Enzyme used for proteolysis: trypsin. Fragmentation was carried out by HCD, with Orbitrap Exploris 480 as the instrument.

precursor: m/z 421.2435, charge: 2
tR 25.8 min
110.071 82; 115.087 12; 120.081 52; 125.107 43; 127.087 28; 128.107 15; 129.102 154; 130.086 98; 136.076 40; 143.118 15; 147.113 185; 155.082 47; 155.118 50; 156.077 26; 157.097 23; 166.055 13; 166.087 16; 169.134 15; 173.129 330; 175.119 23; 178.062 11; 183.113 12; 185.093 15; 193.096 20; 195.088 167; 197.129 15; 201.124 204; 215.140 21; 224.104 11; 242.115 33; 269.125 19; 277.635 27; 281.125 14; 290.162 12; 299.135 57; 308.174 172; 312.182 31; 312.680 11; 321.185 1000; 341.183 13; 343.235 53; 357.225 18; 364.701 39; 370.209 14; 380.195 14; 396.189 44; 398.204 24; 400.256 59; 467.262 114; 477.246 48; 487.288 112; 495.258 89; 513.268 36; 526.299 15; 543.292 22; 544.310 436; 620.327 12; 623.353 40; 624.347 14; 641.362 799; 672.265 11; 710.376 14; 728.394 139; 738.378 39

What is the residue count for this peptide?
Residue count: 9.

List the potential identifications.
LSPGSGPVK
ID confidence: 0.99
Other contenders: none

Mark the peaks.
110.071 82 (unassigned); 115.087 12 (unassigned); 120.081 52 (unassigned); 125.107 43 (unassigned); 127.087 28 (PG-28 internal); 128.107 15 (unassigned); 129.102 154 (y1-18); 130.086 98 (y1-17); 136.076 40 (unassigned); 143.118 15 (unassigned); 147.113 185 (y1); 155.082 47 (PG internal); 155.118 50 (unassigned); 156.077 26 (unassigned); 157.097 23 (SP-28 internal); 166.055 13 (unassigned); 166.087 16 (unassigned); 169.134 15 (PV-28 internal); 173.129 330 (a2); 175.119 23 (unassigned); 178.062 11 (unassigned); 183.113 12 (b2-18); 185.093 15 (SP internal); 193.096 20 (unassigned); 195.088 167 (unassigned); 197.129 15 (PV internal); 201.124 204 (b2); 215.140 21 (unassigned); 224.104 11 (SPG-18 internal); 242.115 33 (SPG internal); 269.125 19 (unassigned); 277.635 27 (unassigned); 281.125 14 (unassigned); 290.162 12 (unassigned); 299.135 57 (PGSG internal); 308.174 172 (unassigned); 312.182 31 (y7-18^2); 312.680 11 (unassigned); 321.185 1000 (y7^2); 341.183 13 (SGPV internal); 343.235 53 (y3); 357.225 18 (unassigned); 364.701 39 (y8^2); 370.209 14 (unassigned); 380.195 14 (unassigned); 396.189 44 (PGSGP internal); 398.204 24 (unassigned); 400.256 59 (y4); 467.262 114 (unassigned); 477.246 48 (unassigned); 487.288 112 (y5); 495.258 89 (PGSGPV internal); 513.268 36 (unassigned); 526.299 15 (y6-18); 543.292 22 (unassigned); 544.310 436 (y6); 620.327 12 (unassigned); 623.353 40 (y7-18); 624.347 14 (unassigned); 641.362 799 (y7); 672.265 11 (unassigned); 710.376 14 (unassigned); 728.394 139 (y8); 738.378 39 (unassigned)

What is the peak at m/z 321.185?
m/z 321.185 corresponds to y7^2, i.e. the last 7 residues (PGSGPVK), charge 2+.

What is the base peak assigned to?
That's y7^2 at m/z 321.185, in other words the last 7 residues (PGSGPVK), charge 2+.

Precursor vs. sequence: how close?
Theoretical m/z = 421.2425, thus error = +2.3 ppm.

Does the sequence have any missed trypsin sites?
Missed sites: 0.